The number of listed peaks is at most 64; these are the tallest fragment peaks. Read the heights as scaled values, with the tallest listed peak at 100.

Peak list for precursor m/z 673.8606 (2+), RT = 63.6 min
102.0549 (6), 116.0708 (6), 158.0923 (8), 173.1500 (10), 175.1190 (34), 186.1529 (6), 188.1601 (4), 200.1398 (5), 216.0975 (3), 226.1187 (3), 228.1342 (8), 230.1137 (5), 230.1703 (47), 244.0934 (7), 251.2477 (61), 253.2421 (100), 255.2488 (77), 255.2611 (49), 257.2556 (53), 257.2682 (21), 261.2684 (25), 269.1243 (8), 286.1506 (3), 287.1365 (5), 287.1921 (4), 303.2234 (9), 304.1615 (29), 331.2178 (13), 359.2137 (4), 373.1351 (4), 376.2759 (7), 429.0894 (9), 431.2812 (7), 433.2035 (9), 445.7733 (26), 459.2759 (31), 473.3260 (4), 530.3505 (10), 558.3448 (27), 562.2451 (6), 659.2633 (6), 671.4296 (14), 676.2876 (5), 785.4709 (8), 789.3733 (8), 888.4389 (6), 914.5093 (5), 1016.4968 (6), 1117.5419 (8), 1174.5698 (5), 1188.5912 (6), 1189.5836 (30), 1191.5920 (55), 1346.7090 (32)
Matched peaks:
- y1 +R, 175.1190
- y2 +E, 304.1615
- y3 +E, 433.2035
- y4 +E, 562.2451
- y5 +N, 676.2876
- y6 +L, 789.3733
- y7 +V, 888.4389
- y8 +Q, 1016.4968
- b1 +[TMT6plex]-T, 331.2178
- b2 +Q, 459.2759
- b3 +V, 558.3448
- b4 +L, 671.4296
- b5 +N, 785.4709
- b6 +E, 914.5093
- y1-NH3, 158.0923
- y2-H2O, 286.1506
- y2-NH3, 287.1365
- y5-NH3, 659.2633
- a1, 303.2234
- a2, 431.2812
- a3, 530.3505
- precursor, 1346.7090
- NEE internal, 373.1351
- immonium E, 102.0549
- tag ion, 230.1703
First choice: [TMT6plex]-TQVLNEEER
Estimated confidence: firm
Calculated monoisotopic mass: 1345.7040 Da | Precursor error: +1.9 ppm | Matched intensity: 36% | Bonds covered: 8 of 8 | Neutral mass: 1345.707 Da | Cleavage: one end was not made by the enzyme | Residues whose order the peaks leave open: none

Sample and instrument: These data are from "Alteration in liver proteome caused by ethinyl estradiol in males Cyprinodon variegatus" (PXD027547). The sample was sourced from Cyprinodon variegatus. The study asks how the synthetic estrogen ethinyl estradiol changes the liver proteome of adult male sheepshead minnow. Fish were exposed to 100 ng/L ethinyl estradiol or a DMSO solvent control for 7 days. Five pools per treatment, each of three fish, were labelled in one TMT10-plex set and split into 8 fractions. Enzyme used for proteolysis: trypsin. For these measurements the instrument was LTQ Orbitrap Elite.